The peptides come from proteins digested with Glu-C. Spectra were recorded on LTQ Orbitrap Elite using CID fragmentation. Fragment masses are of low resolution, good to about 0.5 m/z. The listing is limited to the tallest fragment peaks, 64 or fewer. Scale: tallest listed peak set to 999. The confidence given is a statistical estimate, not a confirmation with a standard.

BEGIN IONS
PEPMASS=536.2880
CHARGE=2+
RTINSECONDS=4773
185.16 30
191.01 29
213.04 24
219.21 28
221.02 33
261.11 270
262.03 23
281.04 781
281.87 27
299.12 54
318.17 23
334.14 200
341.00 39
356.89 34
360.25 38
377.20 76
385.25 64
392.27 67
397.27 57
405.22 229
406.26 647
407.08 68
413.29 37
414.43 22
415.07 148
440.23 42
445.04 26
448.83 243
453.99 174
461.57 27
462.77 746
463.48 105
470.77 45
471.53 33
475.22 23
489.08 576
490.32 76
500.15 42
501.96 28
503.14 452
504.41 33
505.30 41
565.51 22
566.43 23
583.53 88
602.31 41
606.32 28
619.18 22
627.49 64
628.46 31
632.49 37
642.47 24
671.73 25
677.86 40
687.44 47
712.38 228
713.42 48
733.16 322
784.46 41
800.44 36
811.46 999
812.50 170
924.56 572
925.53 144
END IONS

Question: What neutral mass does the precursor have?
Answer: (m/z − 1.00728) × 2 = 1070.561 Da.

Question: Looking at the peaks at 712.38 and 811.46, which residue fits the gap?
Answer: That is a gap of 99.08, so it matches valine (V) (residue mass 99.07).

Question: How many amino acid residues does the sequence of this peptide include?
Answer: 9 residues in total.

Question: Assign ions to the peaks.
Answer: [(261.11, "y2"), (360.25, "y3"), (385.25, "b3"), (406.26, "b7^2"), (462.77, "b8^2"), (583.53, "b5"), (687.44, "y6"), (712.38, "b6"), (713.42, "b6 13C"), (800.44, "y7"), (811.46, "b7"), (812.50, "b7 13C"), (924.56, "b8"), (925.53, "b8 13C")]

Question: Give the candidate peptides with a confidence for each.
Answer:
1. DRLPTEVLE (0.99)

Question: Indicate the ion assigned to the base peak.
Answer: m/z 811.46 = b7; the first 7 residues (DRLPTEV), charge 1+.

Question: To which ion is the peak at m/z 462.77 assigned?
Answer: That peak, m/z 462.77, is b8^2: the first 8 residues (DRLPTEVL), charge 2+.